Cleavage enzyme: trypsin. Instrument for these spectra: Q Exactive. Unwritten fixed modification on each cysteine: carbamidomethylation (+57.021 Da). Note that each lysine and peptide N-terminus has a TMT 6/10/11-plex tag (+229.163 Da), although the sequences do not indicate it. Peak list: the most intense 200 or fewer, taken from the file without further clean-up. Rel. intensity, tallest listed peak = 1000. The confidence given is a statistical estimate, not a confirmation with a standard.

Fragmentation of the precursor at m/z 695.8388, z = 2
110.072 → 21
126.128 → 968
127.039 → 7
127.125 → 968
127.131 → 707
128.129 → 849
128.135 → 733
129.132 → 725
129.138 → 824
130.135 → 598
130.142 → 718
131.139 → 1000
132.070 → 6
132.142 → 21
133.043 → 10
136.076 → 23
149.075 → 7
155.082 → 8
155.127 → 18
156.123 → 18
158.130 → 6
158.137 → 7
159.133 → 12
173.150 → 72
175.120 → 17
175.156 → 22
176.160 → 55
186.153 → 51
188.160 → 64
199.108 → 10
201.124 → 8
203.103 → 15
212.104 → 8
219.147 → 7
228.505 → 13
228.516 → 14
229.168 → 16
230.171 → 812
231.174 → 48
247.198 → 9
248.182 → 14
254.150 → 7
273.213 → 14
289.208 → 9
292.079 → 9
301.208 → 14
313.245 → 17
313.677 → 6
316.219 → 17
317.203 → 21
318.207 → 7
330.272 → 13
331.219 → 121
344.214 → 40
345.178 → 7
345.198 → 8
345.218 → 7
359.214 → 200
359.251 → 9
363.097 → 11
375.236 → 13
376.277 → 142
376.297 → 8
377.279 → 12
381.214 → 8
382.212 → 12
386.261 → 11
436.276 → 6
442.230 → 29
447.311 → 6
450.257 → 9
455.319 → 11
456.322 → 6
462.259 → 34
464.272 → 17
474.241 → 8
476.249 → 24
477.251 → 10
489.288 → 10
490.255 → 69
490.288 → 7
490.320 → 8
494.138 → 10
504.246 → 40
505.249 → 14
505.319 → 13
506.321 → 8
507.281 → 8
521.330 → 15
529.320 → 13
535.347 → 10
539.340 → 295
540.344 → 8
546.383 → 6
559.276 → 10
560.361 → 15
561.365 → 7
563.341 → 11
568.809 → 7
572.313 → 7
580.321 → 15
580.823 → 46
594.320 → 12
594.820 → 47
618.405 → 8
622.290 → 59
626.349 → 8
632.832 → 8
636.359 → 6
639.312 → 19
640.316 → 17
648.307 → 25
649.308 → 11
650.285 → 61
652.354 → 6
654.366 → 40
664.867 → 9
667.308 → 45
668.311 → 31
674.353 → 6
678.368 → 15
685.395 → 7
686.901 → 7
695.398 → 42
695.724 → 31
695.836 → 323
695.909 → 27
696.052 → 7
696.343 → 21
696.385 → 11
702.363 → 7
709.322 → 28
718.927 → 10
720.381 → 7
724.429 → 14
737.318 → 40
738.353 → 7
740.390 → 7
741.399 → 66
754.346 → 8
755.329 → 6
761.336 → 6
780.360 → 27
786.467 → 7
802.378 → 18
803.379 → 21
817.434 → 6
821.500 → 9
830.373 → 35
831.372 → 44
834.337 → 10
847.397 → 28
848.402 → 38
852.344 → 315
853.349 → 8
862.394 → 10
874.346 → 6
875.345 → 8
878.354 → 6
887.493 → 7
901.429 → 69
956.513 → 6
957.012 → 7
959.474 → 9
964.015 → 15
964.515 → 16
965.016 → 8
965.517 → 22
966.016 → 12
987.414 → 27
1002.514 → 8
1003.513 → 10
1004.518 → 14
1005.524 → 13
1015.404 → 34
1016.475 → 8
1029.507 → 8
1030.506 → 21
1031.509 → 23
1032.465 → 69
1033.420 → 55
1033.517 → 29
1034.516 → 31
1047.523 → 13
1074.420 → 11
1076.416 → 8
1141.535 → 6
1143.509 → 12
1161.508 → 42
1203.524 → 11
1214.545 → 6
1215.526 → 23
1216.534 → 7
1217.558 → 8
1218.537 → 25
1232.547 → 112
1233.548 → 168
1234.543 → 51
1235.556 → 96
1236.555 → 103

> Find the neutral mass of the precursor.
Take the m/z, subtract 1.00728, multiply what remains by 2, and you get 1389.663 Da.

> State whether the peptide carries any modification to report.
No, nothing to report.

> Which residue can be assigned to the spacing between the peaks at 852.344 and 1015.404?
The spacing of 163.060 matches tyrosine (Y), whose residue mass is 163.063.

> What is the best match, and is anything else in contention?
EMCSDYK
Conf.: 99%

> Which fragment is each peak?
126.128 = reporter, 127.125 = reporter, 127.131 = reporter, 128.129 = reporter, 128.135 = reporter, 129.132 = reporter, 129.138 = reporter, 130.135 = reporter, 130.142 = reporter, 131.139 = reporter, 132.142 = reporter M+1, 133.043 = imm. C(cam), 136.076 = imm. Y, 230.171 = intact tag, 231.174 = intact tag M+1, 331.219 = a1, 359.214 = b1, 359.251 = y1-17, 363.097 = int. CSD, 376.277 = y1, 377.279 = y1 M+1, 462.259 = a2, 490.255 = b2, 494.138 = int. MCSD, 521.330 = y2-18, 539.340 = y2, 540.344 = y2 M+1, 622.290 = a3, 636.359 = y3-18, 650.285 = b3, 654.366 = y3, 709.322 = a4, 737.318 = b4, 741.399 = y4, 834.337 = b5-18, 852.344 = b5, 853.349 = b5 M+1, 901.429 = y5, 987.414 = a6, 1015.404 = b6, 1032.465 = y6

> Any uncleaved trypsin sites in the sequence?
Zero.